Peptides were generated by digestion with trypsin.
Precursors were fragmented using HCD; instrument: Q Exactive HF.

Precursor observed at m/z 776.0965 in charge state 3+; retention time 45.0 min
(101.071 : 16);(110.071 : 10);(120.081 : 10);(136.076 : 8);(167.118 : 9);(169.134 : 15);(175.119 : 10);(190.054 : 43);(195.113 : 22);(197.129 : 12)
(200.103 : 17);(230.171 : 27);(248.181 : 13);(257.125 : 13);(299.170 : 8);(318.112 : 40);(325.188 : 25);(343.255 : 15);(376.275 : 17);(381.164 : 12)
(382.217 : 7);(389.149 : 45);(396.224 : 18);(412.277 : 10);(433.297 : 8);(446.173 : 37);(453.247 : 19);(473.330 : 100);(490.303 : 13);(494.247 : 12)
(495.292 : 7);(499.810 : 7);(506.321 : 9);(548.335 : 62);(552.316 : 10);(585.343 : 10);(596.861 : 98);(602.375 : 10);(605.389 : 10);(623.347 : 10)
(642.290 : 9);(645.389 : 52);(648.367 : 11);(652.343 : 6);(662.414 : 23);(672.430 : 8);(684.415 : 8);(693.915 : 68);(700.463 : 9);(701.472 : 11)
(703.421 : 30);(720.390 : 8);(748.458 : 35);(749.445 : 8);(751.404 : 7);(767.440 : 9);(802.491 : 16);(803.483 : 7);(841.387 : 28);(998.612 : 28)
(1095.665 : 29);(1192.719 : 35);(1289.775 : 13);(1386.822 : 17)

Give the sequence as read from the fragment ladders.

Converting the precursor at m/z 776.0965 (3+) to neutral mass gives 2325.268 Da.

Take water plus a proton (19.018) as the start and read the y series from the C-terminus:
y1 376.275: +357.257 = K(+229.16)
y2 473.330: +97.055 = P
y3 602.375: +129.045 = E
y4 703.421: +101.046 = T
y5 802.491: +99.070 = V
y7 998.612: +196.121 = a gap (could be P + V, in either order)
y8 1095.665: +97.053 = P
y9 1192.719: +97.054 = P
y10 1289.775: +97.056 = P
y11 1386.822: +97.047 = P
Subtracting the last y ion from MH+: 939.45 = a gap, left open

b series (read from the N-terminus; start 1.007, a proton):
b1 190.054: +189.047 = M(+15.99) with the terminal +42.01
b2 318.112: +128.058 = Q
b3 389.149: +71.037 = A
b4 446.173: +57.024 = G
b6 642.290: +196.117 = a gap (could be P + V, in either order)
b8 841.387: +199.097 = a gap (could be A + Q, in either order)

Between the cleavages of b 841.387 and y 1386.822, by the precursor mass: 99.07 = V

These singly charged ions give only part of the sequence: [Acetyl]-M[Oxidation]QAG[gap 196.117][gap 199.097]VPPPP[gap 196.121]VTEPK[TMT6plex].

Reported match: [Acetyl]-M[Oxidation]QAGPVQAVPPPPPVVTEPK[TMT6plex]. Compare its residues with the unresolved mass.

196.117: PV, 196.121 by calculation
199.097: QA, 199.096 by calculation
196.121: PV, 196.121 by calculation
The whole peptide comes to 2325.261 Da, against 2325.268 measured.

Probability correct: 99%
Fragment annotation:
- immonium Q, 101.071
- PP-CO internal, 167.118
- PV-CO internal, 169.134
- b1, 190.054
- PP internal, 195.113
- PV internal, 197.129
- QA internal, 200.103
- intact tag, 230.171
- QAG internal, 257.125
- VQA internal, 299.170
- b2, 318.112
- PVQ internal, 325.188
- y1, 376.275
- b3, 389.149
- PVQA internal, 396.224
- b4, 446.173
- y2, 473.330
- PPPVV internal, 490.303
- PVQAV internal, 495.292
- y7 2+, 499.810
- y8 2+, 548.335
- y3-NH3, 585.343
- y9 2+, 596.861
- y3, 602.375
- b6, 642.290
- y10 2+, 645.389
- y11 2+, 693.915
- y4, 703.421
- y5, 802.491
- b8, 841.387
- y7, 998.612
- y8, 1095.665
- y9, 1192.719
- y10, 1289.775
- y11, 1386.822